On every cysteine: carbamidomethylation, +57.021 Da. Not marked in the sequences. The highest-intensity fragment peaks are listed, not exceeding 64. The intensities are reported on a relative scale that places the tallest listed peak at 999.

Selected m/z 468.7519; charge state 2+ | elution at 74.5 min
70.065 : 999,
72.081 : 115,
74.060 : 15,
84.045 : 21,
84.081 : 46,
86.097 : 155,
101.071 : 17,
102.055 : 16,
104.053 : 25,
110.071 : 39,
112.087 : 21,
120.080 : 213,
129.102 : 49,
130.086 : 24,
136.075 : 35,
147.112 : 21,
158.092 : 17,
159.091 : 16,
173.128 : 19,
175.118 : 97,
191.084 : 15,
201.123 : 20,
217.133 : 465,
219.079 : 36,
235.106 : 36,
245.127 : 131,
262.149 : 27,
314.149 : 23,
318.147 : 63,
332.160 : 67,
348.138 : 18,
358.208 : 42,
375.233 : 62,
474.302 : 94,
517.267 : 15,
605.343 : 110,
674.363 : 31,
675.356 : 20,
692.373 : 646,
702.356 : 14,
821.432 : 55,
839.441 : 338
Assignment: PFSMVLSR
Certainty: 0.99
PTMs: none
Molecular formula: C42H69N11O11S
Share of listed intensity explained: 92%
Backbone bonds with an ion: 7 of 7
Source protein: ATPeF0F (MEDL_62104, A0A8S3V6D8)
Protein positions: 145-152
Protein's organism: Mytilus edulis
Precursor neutral mass: 935.489 Da
Order taken from the database: none
Identified fragments:
| m/z | ion |
|---|---|
| 70.065 | imm(P) |
| 72.081 | imm(V) |
| 86.097 | imm(L/I) |
| 104.053 | imm(M) |
| 112.087 | imm(R-NH3) |
| 120.080 | imm(F) |
| 158.092 | y1-NH3 |
| 173.128 | internal LS-CO |
| 175.118 | y1 |
| 191.084 | internal SM-CO |
| 201.123 | internal LS |
| 217.133 | a2 |
| 219.079 | internal SM |
| 235.106 | internal FS |
| 245.127 | b2 |
| 262.149 | y2 |
| 314.149 | b3-H2O |
| 318.147 | internal SMV |
| 332.160 | b3 |
| 358.208 | y3-NH3 |
| 375.233 | y3 |
| 474.302 | y4 |
| 605.343 | y5 |
| 674.363 | y6-H2O |
| 675.356 | b6 |
| 692.373 | y6 |
| 821.432 | y7-H2O |
| 839.441 | y7 |

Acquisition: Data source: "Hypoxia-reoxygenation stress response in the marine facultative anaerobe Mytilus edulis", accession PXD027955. Taxonomy: Mytilus edulis. Sample details: material: digestive gland mitochondria; extract: phosphoprotein enrichment; treatment: hypoxia-reoxygenation (10 min anoxia, 15 min reoxygenation). The protein sample was treated with trypsin for digestion. Instrument | Q Exactive.